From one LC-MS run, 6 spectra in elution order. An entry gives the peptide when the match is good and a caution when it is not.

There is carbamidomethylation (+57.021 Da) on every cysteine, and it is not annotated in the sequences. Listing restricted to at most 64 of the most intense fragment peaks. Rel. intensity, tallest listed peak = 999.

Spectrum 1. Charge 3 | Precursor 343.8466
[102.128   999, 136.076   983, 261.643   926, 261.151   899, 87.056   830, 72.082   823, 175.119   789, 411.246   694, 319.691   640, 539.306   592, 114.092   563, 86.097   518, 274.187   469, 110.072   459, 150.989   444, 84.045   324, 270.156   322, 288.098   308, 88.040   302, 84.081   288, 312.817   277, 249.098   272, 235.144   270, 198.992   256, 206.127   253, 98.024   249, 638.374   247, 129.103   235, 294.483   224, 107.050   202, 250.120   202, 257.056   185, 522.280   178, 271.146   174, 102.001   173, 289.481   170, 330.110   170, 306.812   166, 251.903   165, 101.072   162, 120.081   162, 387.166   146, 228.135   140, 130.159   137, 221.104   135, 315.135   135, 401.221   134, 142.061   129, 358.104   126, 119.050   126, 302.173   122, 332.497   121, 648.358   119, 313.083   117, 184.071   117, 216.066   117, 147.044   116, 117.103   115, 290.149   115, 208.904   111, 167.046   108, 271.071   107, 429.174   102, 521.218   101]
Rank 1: NNYVQHVR
Posterior probability: 0.99
Molecular formula: C44H68N16O13; Measured neutral mass: 1028.518 Da; Order taken from the database: none
Peaks accounted for: [(72.08, "V immonium"), (84.05, "Q-NH3 immonium"), (87.06, "a1"), (101.07, "Q immonium"), (110.07, "H immonium"), (136.08, "Y immonium"), (175.12, "y1"), (206.13, "y3(2+)"), (228.14, "int VQ"), (261.64, "y4-NH3(2+)"), (270.16, "y4(2+)"), (274.19, "y2"), (319.69, "y5(2+)"), (401.22, "y6(2+)"), (411.25, "y3"), (522.28, "y4-NH3"), (539.31, "y4"), (638.37, "y5")]

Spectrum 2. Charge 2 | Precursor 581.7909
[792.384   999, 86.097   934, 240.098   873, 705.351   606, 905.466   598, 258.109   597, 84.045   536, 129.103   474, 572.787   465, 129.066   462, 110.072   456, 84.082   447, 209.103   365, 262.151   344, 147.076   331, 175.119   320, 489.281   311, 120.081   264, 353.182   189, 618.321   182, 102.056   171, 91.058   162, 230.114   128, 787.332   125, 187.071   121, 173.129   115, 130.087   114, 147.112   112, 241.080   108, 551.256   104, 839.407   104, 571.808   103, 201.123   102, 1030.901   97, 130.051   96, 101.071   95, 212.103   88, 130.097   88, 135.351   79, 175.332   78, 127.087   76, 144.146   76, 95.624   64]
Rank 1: QQ(deam)LSSEQVSR
Posterior probability: 0.55
Other possibilities: Q(deam)QLSSEQVSR (0.40)
The doubt is over which residue is modified.
Measured neutral mass: 1161.567 Da
Peaks accounted for, taking the likeliest candidate: [(84.05, "E-H2O immonium"), (86.10, "L/I immonium"), (101.07, "a1"), (102.06, "E immonium"), (173.13, "int LS-CO"), (175.12, "y1"), (201.12, "int LS"), (230.11, "a2"), (240.10, "b2-H2O"), (241.08, "b2-NH3"), (258.11, "b2"), (262.15, "y2"), (353.18, "y6(2+)"), (489.28, "y4"), (572.79, "precursor-H2O(2+)"), (618.32, "y5"), (705.35, "y6"), (792.38, "y7"), (905.47, "y8")]

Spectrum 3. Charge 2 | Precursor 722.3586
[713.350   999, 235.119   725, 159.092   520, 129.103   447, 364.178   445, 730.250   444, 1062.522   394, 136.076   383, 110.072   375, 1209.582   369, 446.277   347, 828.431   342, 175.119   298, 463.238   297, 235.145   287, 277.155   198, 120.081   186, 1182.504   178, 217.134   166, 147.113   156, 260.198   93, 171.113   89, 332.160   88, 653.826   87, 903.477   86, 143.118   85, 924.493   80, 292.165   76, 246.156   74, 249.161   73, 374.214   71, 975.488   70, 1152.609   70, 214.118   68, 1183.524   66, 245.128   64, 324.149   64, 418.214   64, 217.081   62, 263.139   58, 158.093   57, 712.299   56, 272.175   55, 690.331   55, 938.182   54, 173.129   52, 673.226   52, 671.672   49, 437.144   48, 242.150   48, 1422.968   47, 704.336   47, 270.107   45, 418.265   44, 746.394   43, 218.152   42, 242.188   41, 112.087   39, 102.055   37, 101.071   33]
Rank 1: HPFSFPLEN(deam)QAR
Posterior probability: 0.85
Other possibilities: HPFSFPLENQ(deam)AR (0.10)
The doubt is over which residue is modified.
Molecular formula: C66H94N18O19; Measured neutral mass: 1442.703 Da; Order taken from the database: P6-N9
Peaks accounted for, taking the likeliest candidate: [(101.07, "Q immonium"), (102.06, "E immonium"), (110.07, "H immonium"), (112.09, "R-NH3 immonium"), (120.08, "F immonium"), (158.09, "y1-NH3"), (175.12, "y1"), (217.13, "int PF-CO"), (235.12, "b2"), (245.13, "int PF"), (246.16, "y2"), (332.16, "int PFS"), (364.18, "b3-H2O"), (374.21, "y3"), (653.83, "y11(2+)"), (828.43, "y7"), (975.49, "y8"), (1062.52, "y9"), (1209.58, "y10")]

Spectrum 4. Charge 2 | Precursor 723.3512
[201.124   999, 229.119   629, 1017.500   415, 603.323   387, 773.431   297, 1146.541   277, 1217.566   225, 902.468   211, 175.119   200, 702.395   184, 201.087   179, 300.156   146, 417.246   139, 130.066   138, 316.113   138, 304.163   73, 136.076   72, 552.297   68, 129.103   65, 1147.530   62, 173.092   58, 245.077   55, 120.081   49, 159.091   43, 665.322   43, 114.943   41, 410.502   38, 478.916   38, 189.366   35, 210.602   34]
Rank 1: DLAQ(deam)DEAVWLER
Posterior probability: 0.99
Molecular formula: C63H96N16O23; Measured neutral mass: 1444.688 Da; Order taken from the database: D1-L2
Peaks accounted for: [(159.09, "W immonium"), (173.09, "int AQ(deam)-CO"), (175.12, "y1"), (201.09, "int AQ(deam)"), (201.12, "a2"), (229.12, "b2"), (245.08, "int Q(deam)D"), (300.16, "b3"), (304.16, "y2"), (316.11, "int AQ(deam)D"), (417.25, "y3"), (603.32, "y4"), (702.40, "y5"), (773.43, "y6"), (902.47, "y7"), (1017.50, "y8"), (1146.54, "y9")]

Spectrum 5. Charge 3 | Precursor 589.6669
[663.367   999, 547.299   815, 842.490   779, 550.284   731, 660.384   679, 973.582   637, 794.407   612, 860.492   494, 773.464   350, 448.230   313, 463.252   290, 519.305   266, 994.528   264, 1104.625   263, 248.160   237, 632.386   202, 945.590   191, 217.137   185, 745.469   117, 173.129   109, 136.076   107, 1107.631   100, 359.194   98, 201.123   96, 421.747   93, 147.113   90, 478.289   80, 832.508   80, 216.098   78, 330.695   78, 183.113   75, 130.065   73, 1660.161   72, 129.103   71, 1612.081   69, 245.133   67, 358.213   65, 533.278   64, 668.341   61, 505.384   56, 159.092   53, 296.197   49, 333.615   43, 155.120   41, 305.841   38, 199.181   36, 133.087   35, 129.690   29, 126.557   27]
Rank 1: RYQVLLSLMLSSQTK
Posterior probability: 0.99
Molecular formula: C78H135N21O23S; Measured neutral mass: 1765.979 Da; Order taken from the database: R1-Q3, S12-Q13
Peaks accounted for: [(129.10, "y1-H2O"), (136.08, "Y immonium"), (147.11, "y1"), (173.13, "int LS-CO"), (183.11, "int LS-H2O"), (201.12, "int LS"), (216.10, "int SQ"), (217.14, "int LM-CO"), (245.13, "int LM"), (248.16, "y2"), (330.70, "b5(2+)"), (358.21, "y3-H2O"), (359.19, "y3-NH3"), (421.75, "b7-H2O(2+)"), (448.23, "b3"), (463.25, "y4"), (478.29, "b8-H2O(2+)"), (519.31, "a4"), (547.30, "b4"), (550.28, "y5"), (632.39, "a5"), (660.38, "b5"), (663.37, "y6"), (745.47, "a6"), (773.46, "b6"), (794.41, "y7"), (832.51, "a7"), (842.49, "b7-H2O"), (860.49, "b7"), (945.59, "a8"), (973.58, "b8"), (994.53, "y9"), (1104.63, "b9")]

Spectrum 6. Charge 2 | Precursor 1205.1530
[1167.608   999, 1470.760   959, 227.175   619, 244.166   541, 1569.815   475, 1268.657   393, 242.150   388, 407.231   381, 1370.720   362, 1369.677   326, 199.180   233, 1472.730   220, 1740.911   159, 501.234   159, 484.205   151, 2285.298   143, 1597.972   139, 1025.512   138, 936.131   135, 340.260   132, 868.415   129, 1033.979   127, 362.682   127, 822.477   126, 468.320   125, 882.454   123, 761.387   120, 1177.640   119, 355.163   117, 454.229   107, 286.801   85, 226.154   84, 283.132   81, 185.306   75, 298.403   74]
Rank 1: LIIQSN(deam)GLVTTTPTSSQFLYPK
Posterior probability: 0.90
Molecular formula: C110H177N25O35; Measured neutral mass: 2408.291 Da; Order taken from the database: S5-L8, P13-L19, P21-K22
Peaks accounted for: [(199.18, "a2"), (226.15, "y2-H2O"), (227.18, "b2"), (242.15, "int IQ"), (244.17, "y2"), (340.26, "b3"), (407.23, "y3"), (468.32, "b4"), (501.23, "int PTSSQ"), (822.48, "b8-H2O"), (1167.61, "y10"), (1268.66, "y11"), (1470.76, "y13"), (1569.82, "y14")]

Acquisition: This sample is of Homo sapiens origin. Digestion of the proteins employed trypsin. Precursor fragmentation: HCD.